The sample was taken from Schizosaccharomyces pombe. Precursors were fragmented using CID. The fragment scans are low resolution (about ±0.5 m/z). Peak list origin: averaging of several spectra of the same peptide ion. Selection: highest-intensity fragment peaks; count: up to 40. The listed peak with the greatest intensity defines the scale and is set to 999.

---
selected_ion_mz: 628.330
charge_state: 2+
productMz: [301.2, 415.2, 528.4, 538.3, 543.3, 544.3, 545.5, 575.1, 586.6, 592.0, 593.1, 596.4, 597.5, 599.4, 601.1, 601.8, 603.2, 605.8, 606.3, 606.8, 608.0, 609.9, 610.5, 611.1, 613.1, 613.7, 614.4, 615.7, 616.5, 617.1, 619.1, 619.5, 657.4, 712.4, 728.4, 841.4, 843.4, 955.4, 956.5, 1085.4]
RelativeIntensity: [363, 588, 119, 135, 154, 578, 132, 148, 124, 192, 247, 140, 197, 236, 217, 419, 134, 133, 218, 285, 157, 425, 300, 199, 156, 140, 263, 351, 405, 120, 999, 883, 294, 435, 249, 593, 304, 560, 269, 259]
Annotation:
y3 301.2
y4 415.2
y5 544.3
y6 657.4
y7 728.4
y8 843.4
y9 956.5
y10 1085.4
y10^2 543.3
y11^2 593.1
b5 528.4
b6 599.4
b7 712.4
b8 841.4
b9 955.4
p-H2O^2 619.1
Top hit: AVELDALENPGK
Confidence: confident
Other contenders: none close
Elemental formula: C54H90N14O20
Monoisotopic mass: 1254.6456 Da
Cleavages seen: 9 of 11
From protein: Pre-rRNA-processing protein ipi1 (ipi1, O94718)